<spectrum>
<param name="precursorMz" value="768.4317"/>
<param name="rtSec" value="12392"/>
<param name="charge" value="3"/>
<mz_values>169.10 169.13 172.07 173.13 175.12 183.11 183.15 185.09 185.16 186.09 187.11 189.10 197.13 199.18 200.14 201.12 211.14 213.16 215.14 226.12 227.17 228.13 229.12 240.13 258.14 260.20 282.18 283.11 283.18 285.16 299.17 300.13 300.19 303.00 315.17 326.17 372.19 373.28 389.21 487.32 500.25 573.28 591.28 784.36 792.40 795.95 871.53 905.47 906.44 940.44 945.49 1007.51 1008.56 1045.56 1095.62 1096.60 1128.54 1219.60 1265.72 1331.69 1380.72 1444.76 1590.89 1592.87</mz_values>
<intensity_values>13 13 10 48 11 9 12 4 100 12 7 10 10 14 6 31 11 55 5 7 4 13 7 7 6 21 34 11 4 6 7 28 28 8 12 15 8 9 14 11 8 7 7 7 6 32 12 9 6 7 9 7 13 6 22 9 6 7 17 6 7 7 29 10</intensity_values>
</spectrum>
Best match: IVSINGQPLDGLSHADVVNLLK via the M+1 peak
Confidence: strong
Modified residues: none
Molecular formula: C102H172N28O32
Share of listed intensity explained: 76%
Taxon: Homo sapiens
Residues whose order the peaks leave open: I1-V2, N5-Q7, P8-L9, G11-L12, S13-H14, A15-V18, L21-K22
Annotation: 185.16 = a_2 | 213.16 = b_2 | 173.13 = internal SI-CO | 282.18 = b_3-H2O | 795.95 = y_15++ | 201.12 = internal SI | 1590.89 = y_15 | 300.13 = internal NGQ | 300.19 = b_3 | 1095.62 = y_10 | 260.20 = y_2 | 1265.72 = y_12 | 326.17 = internal PLD | 199.18 = internal LL-CO | 228.13 = internal IN | 169.10 = internal VS-H2O | 315.17 = internal SIN | 871.53 = y_8 | 186.09 = internal GQ | 183.15 = internal PL-CO | 211.14 = internal PL | 487.32 = y_4 | 172.07 = internal NG | 183.11 = internal SI-H2O | 373.28 = y_3 | 945.49 = y_18++ | 372.19 = internal SING | 1380.72 = y_13 | 229.12 = internal LD | 187.11 = internal VS | 226.12 = internal QP | 240.13 = internal GLS-H2O | 258.14 = internal GLS | 1045.56 = y_20++ | 285.16 = internal ING | 200.14 = internal IN-CO | 227.17 = internal LL

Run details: The sample is from Homo sapiens. Cleavage enzyme: trypsin. Fragmentation type: HCD.